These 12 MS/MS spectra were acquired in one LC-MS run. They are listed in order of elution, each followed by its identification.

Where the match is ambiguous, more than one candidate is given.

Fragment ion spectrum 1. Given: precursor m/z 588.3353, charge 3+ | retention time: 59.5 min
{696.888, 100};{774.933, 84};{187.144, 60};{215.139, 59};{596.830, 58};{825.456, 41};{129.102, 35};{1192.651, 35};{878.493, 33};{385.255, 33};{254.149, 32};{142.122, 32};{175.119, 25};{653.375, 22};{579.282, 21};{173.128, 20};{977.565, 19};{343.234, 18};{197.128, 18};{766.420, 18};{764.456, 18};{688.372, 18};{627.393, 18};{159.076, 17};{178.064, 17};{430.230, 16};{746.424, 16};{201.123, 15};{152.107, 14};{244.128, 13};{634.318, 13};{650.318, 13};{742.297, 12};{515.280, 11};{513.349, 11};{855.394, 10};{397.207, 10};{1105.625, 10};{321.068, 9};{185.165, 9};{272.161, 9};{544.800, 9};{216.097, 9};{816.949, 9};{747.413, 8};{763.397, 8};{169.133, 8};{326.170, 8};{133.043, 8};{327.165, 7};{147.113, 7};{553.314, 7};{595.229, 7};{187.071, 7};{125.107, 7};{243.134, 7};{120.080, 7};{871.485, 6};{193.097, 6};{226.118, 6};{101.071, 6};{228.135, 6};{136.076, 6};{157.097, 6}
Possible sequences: {"LTGVSISQVNHNKPLR": "99%"}
Calculated monoisotopic mass: 1761.9850 Da; Error: -0.5 ppm; Intensity explained: 74%; Cleavages seen: 14 of 15; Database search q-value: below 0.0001; Protein's organism: Mus musculus
Annotation:
* 175.119 = y1
* 385.255 = y3
* 513.349 = y4
* 627.393 = y5
* 764.456 = y6
* 878.493 = y7
* 977.565 = y8
* 1105.625 = y9
* 553.314 = y9++
* 1192.651 = y10
* 596.830 = y10++
* 653.375 = y11++
* 696.888 = y12++
* 746.424 = y13++
* 774.933 = y14++
* 825.456 = y15++
* 215.139 = b2
* 272.161 = b3
* 544.800 = y9-NH3++
* 688.372 = y12-NH3++
* 766.420 = y14-NH3++
* 816.949 = y15-NH3++
* 197.128 = b2-H2O
* 254.149 = b3-H2O
* 187.144 = a2
* 129.102 = int(GV-CO)
* 157.097 = int(GV)
* 159.076 = int(TG)
* 173.128 = int(SI-CO)
* 201.123 = int(SI)
* 216.097 = int(SQ)
* 226.118 = int(GVS-H2O)
* 228.135 = int(QV)
* 244.128 = int(GVS)
* 101.071 = Imm-Q

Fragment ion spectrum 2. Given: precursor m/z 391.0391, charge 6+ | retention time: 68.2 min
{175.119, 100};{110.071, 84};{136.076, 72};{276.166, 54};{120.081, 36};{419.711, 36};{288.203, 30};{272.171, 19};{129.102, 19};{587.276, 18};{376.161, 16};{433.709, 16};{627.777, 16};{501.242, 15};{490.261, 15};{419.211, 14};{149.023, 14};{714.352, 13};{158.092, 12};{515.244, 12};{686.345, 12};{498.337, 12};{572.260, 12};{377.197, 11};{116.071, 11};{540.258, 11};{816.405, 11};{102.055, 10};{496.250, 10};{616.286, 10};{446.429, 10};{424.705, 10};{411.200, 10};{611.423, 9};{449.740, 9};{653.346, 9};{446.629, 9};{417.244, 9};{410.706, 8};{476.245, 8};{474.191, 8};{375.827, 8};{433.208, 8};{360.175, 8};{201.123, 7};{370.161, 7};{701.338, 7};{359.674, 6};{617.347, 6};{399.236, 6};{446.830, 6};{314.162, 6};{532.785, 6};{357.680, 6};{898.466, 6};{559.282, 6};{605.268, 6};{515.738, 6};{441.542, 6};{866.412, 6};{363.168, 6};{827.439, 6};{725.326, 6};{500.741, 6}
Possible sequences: {"LDRDSLVHSSPHVALSHVDTR": "90%"}
Calculated monoisotopic mass: 2340.1935 Da; Error: -1.1 ppm; Intensity explained: 37%; Cleavages seen: 8 of 20; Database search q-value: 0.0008; Protein's organism: Mus musculus
Annotation:
* 175.119 = y1
* 276.166 = y2
* 490.261 = y4
* 314.162 = y5++
* 714.352 = y6
* 357.680 = y6++
* 827.439 = y7
* 898.466 = y8
* 449.740 = y8++
* 587.276 = b5
* 158.092 = y1-NH3
* 201.123 = a2
* 559.282 = a5
* 411.200 = int(VHSS)
* 474.191 = int(DRDS)
* 110.071 = Imm-H

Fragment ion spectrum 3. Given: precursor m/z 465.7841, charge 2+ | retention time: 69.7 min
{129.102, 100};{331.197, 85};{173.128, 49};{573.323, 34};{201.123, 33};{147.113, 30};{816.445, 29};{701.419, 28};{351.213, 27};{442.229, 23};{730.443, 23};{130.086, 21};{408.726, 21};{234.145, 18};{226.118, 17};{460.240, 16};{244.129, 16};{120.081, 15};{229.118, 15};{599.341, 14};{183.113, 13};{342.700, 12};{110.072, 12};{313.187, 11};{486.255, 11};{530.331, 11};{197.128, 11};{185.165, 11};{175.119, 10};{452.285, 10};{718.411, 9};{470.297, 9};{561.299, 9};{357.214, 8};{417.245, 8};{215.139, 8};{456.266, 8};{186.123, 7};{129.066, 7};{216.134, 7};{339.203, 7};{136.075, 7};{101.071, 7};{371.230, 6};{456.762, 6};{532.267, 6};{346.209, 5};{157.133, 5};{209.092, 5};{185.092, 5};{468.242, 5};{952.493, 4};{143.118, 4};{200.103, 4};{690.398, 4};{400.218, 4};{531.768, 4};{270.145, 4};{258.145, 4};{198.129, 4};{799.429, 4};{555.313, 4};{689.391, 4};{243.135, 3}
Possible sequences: {"SLSILAAQK": "99%"}
Calculated monoisotopic mass: 929.5546 Da; Error: -1.0 ppm; Intensity explained: 35%; Cleavages seen: 5 of 8; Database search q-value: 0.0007; Protein's organism: Mus musculus
Annotation:
* 147.113 = y1
* 346.209 = y3
* 417.245 = y4
* 530.331 = y5
* 730.443 = y7
* 201.123 = b2
* 129.102 = y1-H2O
* 130.086 = y1-NH3
* 258.145 = y2-NH3
* 400.218 = y4-NH3
* 357.214 = y7-NH3++
* 183.113 = b2-H2O
* 270.145 = b3-H2O
* 173.128 = a2
* 101.071 = Imm-Q

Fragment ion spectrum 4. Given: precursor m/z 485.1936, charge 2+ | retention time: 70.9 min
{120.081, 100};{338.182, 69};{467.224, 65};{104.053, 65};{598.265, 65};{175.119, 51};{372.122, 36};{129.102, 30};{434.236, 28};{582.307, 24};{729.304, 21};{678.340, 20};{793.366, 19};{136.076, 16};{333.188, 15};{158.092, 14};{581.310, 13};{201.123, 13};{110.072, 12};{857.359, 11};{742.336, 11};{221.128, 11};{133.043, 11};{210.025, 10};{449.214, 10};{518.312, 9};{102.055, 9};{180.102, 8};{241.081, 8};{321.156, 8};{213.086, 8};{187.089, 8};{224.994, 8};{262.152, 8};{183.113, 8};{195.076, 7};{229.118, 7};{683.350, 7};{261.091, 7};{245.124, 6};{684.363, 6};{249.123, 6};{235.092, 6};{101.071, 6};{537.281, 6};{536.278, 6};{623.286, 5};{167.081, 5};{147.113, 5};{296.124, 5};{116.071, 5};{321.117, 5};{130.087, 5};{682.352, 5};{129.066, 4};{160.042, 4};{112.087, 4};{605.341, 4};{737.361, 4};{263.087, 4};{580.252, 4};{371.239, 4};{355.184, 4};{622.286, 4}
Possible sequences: {"[Gln->pyro-Glu]-QEMMEYR": "99%"}
Calculated monoisotopic mass: 968.3732 Da; Error: -0.6 ppm; Intensity explained: 49%; Cleavages seen: 5 of 6; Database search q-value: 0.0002; Protein's organism: Mus musculus
Annotation:
* 175.119 = y1
* 338.182 = y2
* 467.224 = y3
* 598.265 = y4
* 729.304 = y5
* 241.081 = b2
* 372.122 = b3
* 158.092 = y1-NH3
* 321.156 = y2-NH3
* 449.214 = y3-H2O
* 580.252 = y4-H2O
* 213.086 = a2
* 235.092 = int(MM-CO)
* 261.091 = int(EM)
* 263.087 = int(MM)
* 101.071 = Imm-Q
* 102.055 = Imm-E
* 104.053 = Imm-M
* 112.087 = Imm-R-NH3
* 136.076 = Imm-Y

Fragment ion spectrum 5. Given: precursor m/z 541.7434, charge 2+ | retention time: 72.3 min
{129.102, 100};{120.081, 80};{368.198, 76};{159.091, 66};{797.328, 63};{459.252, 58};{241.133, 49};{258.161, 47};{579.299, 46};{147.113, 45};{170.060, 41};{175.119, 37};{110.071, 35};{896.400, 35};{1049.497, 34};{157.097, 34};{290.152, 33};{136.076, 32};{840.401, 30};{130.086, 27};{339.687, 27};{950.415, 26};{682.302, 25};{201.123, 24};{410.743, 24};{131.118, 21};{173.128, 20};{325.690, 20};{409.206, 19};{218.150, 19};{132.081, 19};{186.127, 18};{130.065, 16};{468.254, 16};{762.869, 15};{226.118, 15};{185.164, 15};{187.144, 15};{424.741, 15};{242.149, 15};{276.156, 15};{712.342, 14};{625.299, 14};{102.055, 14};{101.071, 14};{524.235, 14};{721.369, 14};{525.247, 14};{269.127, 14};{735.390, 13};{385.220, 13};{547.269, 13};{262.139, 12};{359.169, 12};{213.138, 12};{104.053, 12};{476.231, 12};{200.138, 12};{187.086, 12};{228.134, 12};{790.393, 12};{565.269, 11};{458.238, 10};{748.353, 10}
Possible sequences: {"WVDGTDFDK": "99%"}
Calculated monoisotopic mass: 1081.4716 Da; Error: +0.6 ppm; Intensity explained: 32%; Cleavages seen: 7 of 8; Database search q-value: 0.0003
Annotation:
* 147.113 = y1
* 262.139 = y2
* 409.206 = y3
* 524.235 = y4
* 682.302 = y6
* 797.328 = y7
* 896.400 = y8
* 129.102 = y1-H2O
* 130.086 = y1-NH3
* 258.161 = a2
* 120.081 = Imm-F
* 159.091 = Imm-W
Looks chimeric with: VGAFTVVC[Carbamidomethyl]KDAEEAK, charge 3, m/z 541.94; its peaks: b2 157.097, y2 218.150, b3 228.134, y4 476.231, y5 547.269, y7 790.393, y8 950.415

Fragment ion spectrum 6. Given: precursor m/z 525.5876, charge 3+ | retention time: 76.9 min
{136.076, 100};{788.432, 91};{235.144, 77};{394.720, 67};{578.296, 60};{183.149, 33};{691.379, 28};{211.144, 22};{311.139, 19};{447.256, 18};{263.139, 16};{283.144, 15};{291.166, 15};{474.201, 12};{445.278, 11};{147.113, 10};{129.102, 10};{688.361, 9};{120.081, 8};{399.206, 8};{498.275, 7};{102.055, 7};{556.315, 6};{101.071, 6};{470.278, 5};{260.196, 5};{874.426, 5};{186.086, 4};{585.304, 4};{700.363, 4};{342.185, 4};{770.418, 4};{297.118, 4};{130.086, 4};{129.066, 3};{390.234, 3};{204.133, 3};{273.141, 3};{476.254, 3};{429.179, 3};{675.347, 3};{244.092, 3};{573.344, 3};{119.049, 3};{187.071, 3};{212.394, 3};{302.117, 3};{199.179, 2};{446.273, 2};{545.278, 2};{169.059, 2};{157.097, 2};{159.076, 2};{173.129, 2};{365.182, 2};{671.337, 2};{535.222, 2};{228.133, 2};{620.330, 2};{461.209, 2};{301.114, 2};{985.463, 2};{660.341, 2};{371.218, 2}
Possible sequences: {"YFYVQGEDQGQLK": "99%"}
Calculated monoisotopic mass: 1573.7413 Da; Error: -0.2 ppm; Intensity explained: 29%; Cleavages seen: 7 of 12; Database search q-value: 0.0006
Annotation:
* 147.113 = y1
* 260.196 = y2
* 445.278 = y4
* 688.361 = y6
* 874.426 = y8
* 311.139 = b2
* 474.201 = b3
* 129.102 = y1-H2O
* 130.086 = y1-NH3
* 671.337 = y6-NH3
* 985.463 = y9-NH3
* 283.144 = a2
* 301.114 = int(DQG)
* 101.071 = Imm-Q
* 102.055 = Imm-E
* 120.081 = Imm-F
* 136.076 = Imm-Y
Looks chimeric with: VYPLMGVSGK, charge 2, m/z 525.79; its peaks: y2 204.133, b2 263.139, y3 291.166, y4 390.234, y5 447.256, y6 578.296, y7 691.379, y8 788.432

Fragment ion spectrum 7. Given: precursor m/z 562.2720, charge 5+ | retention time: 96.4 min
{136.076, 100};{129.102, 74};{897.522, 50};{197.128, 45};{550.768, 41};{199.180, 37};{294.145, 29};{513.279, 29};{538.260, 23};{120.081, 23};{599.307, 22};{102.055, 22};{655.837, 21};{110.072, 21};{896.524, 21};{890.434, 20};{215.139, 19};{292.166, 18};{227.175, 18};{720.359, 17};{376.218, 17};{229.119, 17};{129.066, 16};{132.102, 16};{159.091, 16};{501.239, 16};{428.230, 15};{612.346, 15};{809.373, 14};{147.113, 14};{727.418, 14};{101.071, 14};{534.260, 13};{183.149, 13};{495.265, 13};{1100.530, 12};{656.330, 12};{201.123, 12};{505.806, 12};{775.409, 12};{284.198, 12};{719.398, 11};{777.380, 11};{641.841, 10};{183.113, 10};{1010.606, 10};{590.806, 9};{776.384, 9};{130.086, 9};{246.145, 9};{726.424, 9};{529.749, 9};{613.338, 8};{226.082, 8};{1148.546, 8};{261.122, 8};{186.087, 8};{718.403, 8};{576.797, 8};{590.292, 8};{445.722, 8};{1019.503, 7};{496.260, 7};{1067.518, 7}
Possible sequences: {"EILDHFSKDIQENYGQDYVHTQK": "90%"}
Calculated monoisotopic mass: 2806.3198 Da; Error: +1.3 ppm; Intensity explained: 45%; Cleavages seen: 8 of 22; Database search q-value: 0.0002; Protein's organism: Mus musculus
Annotation:
* 147.113 = y1
* 376.218 = y3
* 513.279 = y4
* 612.346 = y5
* 775.409 = y6
* 890.434 = y7
* 445.722 = y7++
* 538.260 = y9++
* 1100.530 = y18++
* 129.102 = y1-H2O
* 130.086 = y1-NH3
* 495.265 = y4-H2O
* 501.239 = y8-NH3++
* 529.749 = y9-NH3++
* 590.292 = b5-H2O
* 1067.518 = b9-H2O
* 534.260 = b9-H2O++
* 590.806 = b10-H2O++
* 776.384 = b13-H2O++
* 102.055 = a1
* 215.139 = a2
* 101.071 = Imm-Q
* 110.072 = Imm-H
* 120.081 = Imm-F
* 136.076 = Imm-Y

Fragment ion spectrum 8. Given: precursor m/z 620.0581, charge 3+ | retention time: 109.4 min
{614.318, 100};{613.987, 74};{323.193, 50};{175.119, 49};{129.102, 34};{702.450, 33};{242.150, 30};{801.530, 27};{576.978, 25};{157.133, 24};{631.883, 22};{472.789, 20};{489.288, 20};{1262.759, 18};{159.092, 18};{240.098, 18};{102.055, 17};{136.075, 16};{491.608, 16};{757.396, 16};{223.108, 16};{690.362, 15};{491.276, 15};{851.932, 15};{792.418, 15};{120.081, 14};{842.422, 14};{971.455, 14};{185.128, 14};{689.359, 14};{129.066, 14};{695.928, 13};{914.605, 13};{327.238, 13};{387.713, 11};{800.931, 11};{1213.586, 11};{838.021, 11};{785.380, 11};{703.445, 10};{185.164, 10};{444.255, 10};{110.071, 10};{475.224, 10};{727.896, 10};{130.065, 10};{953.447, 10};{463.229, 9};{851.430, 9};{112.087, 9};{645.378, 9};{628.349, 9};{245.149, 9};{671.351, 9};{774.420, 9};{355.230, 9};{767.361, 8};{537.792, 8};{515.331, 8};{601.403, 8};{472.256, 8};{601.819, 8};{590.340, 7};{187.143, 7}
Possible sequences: {"LAGLLKPGGHLVTLVTLR": "99%"}
Calculated monoisotopic mass: 1857.1564 Da; Error: -2.1 ppm; Intensity explained: 26%; Cleavages seen: 9 of 17; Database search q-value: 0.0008; Protein's organism: Mus musculus
Annotation:
* 175.119 = y1
* 601.403 = y5
* 702.450 = y6
* 914.605 = y8
* 1262.759 = y12
* 631.883 = y12++
* 695.928 = y13++
* 185.128 = b2
* 242.150 = b3
* 355.230 = b4
* 472.789 = b10++
* 157.133 = a2
* 327.238 = a4
* 110.071 = Imm-H
* 112.087 = Imm-R-NH3

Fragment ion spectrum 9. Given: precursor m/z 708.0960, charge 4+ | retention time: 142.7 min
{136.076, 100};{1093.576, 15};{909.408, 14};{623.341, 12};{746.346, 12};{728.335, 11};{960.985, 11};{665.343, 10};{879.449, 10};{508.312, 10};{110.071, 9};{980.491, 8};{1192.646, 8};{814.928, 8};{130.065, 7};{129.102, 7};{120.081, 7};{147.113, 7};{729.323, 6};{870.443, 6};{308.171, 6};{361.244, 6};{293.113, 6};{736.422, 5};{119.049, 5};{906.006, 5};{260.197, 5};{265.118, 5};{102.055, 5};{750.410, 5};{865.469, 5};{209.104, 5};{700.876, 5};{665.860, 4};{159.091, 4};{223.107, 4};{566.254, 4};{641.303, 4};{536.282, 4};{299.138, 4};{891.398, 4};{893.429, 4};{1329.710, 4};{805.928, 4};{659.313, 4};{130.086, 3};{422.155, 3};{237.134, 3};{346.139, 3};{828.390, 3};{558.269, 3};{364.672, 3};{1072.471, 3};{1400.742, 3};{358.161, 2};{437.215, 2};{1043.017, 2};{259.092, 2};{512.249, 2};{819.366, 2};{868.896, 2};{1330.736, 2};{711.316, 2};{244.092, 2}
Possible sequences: {"KNEWTSYYEEVAHVLDEIDFTIK": "99%"}
Calculated monoisotopic mass: 2828.3545 Da; Error: +0.1 ppm; Intensity explained: 85%; Cleavages seen: 19 of 22; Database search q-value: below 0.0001; Protein's organism: Mus musculus
Annotation:
* 147.113 = y1
* 260.197 = y2
* 361.244 = y3
* 508.312 = y4
* 623.341 = y5
* 736.422 = y6
* 865.469 = y7
* 980.491 = y8
* 1093.576 = y9
* 1192.646 = y10
* 1329.710 = y11
* 1400.742 = y12
* 700.876 = y12++
* 750.410 = y13++
* 814.928 = y14++
* 879.449 = y15++
* 960.985 = y16++
* 558.269 = b4
* 659.313 = b5
* 746.346 = b6
* 909.408 = b7
* 1072.471 = b8
* 819.366 = b13++
* 868.896 = b14++
* 129.102 = y1-H2O
* 130.086 = y1-NH3
* 805.928 = y14-H2O++
* 870.443 = y15-H2O++
* 641.303 = b5-H2O
* 728.335 = b6-H2O
* 729.323 = b6-NH3
* 364.672 = b6-H2O++
* 891.398 = b7-H2O
* 209.104 = int(AH)
* 237.134 = int(HV)
* 244.092 = int(NE)
* 259.092 = int(EE)
* 265.118 = int(YE-CO)
* 293.113 = int(YE)
* 308.171 = int(VAH)
* 358.161 = int(EEV)
* 422.155 = int(YEE)
* 437.215 = int(EVAH)
* 102.055 = Imm-E
* 110.071 = Imm-H
* 120.081 = Imm-F
* 136.076 = Imm-Y
* 159.091 = Imm-W

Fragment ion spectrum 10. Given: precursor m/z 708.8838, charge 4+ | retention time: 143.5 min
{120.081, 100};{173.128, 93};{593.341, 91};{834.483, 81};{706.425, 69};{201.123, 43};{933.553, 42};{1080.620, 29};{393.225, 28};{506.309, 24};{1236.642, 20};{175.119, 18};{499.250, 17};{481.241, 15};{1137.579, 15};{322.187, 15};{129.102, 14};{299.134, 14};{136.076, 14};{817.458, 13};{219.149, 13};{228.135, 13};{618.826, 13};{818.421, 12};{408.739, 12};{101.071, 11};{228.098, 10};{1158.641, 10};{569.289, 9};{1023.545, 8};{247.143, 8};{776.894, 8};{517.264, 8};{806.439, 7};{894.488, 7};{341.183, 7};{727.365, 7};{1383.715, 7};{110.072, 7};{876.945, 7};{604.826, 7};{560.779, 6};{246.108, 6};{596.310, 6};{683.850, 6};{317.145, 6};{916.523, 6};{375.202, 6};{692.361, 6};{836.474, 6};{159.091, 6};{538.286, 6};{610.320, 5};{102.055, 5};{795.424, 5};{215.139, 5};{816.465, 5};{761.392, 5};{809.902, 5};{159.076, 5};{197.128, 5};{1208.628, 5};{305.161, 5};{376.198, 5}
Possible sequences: {"SLTGSAPPLTEKEVENVFVQLSLAFR": "90%"}
Calculated monoisotopic mass: 2831.5069 Da; Error: -0.3 ppm; Intensity explained: 79%; Cleavages seen: 11 of 25; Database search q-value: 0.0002; Protein's organism: Mus musculus
Annotation:
* 175.119 = y1
* 322.187 = y2
* 393.225 = y3
* 506.309 = y4
* 593.341 = y5
* 706.425 = y6
* 834.483 = y7
* 933.553 = y8
* 1080.620 = y9
* 1158.641 = y20++
* 201.123 = b2
* 517.264 = b6
* 305.161 = y2-NH3
* 376.198 = y3-NH3
* 816.465 = y7-H2O
* 817.458 = y7-NH3
* 408.739 = y7-H2O++
* 916.523 = y8-NH3
* 341.183 = b4-H2O
* 499.250 = b6-H2O
* 806.439 = b9-H2O
* 761.392 = b15-H2O++
* 818.421 = b16-H2O++
* 173.128 = a2
* 159.076 = int(TG)
* 197.128 = int(LT-H2O)
* 215.139 = int(LT)
* 219.149 = int(VF-CO)
* 228.098 = int(TGS-H2O)
* 228.135 = int(VQ)
* 246.108 = int(TGS)
* 247.143 = int(VF)
* 317.145 = int(TGSA)
* 375.202 = int(FVQ)
* 538.286 = int(PPLTE)
* 101.071 = Imm-Q
* 102.055 = Imm-E
* 120.081 = Imm-F

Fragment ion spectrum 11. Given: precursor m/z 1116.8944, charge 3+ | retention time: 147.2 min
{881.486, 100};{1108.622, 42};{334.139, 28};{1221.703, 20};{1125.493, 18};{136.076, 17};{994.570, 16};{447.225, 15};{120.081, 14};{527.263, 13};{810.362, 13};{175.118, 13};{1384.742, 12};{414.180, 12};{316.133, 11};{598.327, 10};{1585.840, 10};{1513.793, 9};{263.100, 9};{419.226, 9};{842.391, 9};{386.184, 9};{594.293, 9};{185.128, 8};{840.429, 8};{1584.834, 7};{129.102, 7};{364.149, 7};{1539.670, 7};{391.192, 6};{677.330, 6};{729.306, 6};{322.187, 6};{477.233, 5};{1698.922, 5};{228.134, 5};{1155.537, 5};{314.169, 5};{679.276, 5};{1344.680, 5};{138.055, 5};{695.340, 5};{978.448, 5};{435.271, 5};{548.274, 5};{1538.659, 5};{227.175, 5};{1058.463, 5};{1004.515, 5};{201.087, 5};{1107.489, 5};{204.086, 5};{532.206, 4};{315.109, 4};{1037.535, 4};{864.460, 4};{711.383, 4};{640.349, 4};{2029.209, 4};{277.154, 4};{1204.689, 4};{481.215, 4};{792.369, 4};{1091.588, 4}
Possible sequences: {"FDALFTDPAM[Oxidation]PC[Carbamidomethyl]GVILAEYLNLPSVYLFR": "99%"}
Calculated monoisotopic mass: 3347.6610 Da; Error: +0.1 ppm; Intensity explained: 82%; Cleavages seen: 20 of 28; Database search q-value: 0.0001
Annotation:
* 175.118 = y1
* 322.187 = y2
* 435.271 = y3
* 598.327 = y4
* 881.486 = y7
* 994.570 = y8
* 1108.622 = y9
* 1221.703 = y10
* 1384.742 = y11
* 1513.793 = y12
* 1584.834 = y13
* 263.100 = b2
* 334.139 = b3
* 447.225 = b4
* 594.293 = b5
* 695.340 = b6
* 810.362 = b7
* 978.448 = b9
* 1125.493 = b10
* 1538.659 = b14
* 864.460 = y7-NH3
* 1091.588 = y9-NH3
* 1204.689 = y10-NH3
* 316.133 = b3-H2O
* 677.330 = b6-H2O
* 792.369 = b7-H2O
* 1107.489 = b10-H2O
* 419.226 = a4
* 185.128 = int(AL)
* 201.087 = int(AE)
* 227.175 = int(IL)
* 228.134 = int(LN)
* 277.154 = int(YL)
* 314.169 = int(LAE)
* 315.109 = int(PC[Carbamidomethyl]G)
* 364.149 = int(FTD)
* 414.180 = int(PC[Carbamidomethyl]GV)
* 477.233 = int(LFTD)
* 527.263 = int(PC[Carbamidomethyl]GVI)
* 640.349 = int(PC[Carbamidomethyl]GVIL)
* 120.081 = Imm-F
* 136.076 = Imm-Y
* 1539.670 = b14 iso1
* 1585.840 = y13 iso1

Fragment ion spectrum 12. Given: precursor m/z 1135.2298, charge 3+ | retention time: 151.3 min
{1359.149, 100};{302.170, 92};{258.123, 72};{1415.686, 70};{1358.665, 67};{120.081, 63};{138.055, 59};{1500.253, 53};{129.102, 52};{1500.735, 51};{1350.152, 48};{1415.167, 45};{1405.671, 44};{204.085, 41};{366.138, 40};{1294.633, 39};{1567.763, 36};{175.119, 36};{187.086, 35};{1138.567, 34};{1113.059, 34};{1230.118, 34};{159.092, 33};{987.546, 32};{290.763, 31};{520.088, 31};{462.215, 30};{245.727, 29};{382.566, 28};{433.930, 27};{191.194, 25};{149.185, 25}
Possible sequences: {"AWFGLLEEAYNLVQHQVSEGLNALKEEC[Carbamidomethyl]R": "90%"}
Calculated monoisotopic mass: 3402.6667 Da; Error: +0.3 ppm; Intensity explained: 37%; Cleavages seen: 8 of 28; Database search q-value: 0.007; Protein's organism: Mus musculus
Annotation:
* 175.119 = y1
* 1405.671 = y12
* 1358.665 = y23++
* 1415.167 = y24++
* 1500.253 = y26++
* 258.123 = b2
* 462.215 = b4
* 1294.633 = b11
* 1350.152 = y23-NH3++
* 120.081 = Imm-F
* 159.092 = Imm-W

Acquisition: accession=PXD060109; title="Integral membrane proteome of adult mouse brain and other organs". Taxonomy: Mus musculus. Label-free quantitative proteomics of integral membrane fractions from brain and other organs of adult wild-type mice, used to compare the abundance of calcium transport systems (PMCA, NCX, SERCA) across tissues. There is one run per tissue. Sample conditions: genotype: wild type; material: bladder; extract: integral membrane fraction (carbonate-extracted); time: adult. Proteins were proteolysed with trypsin.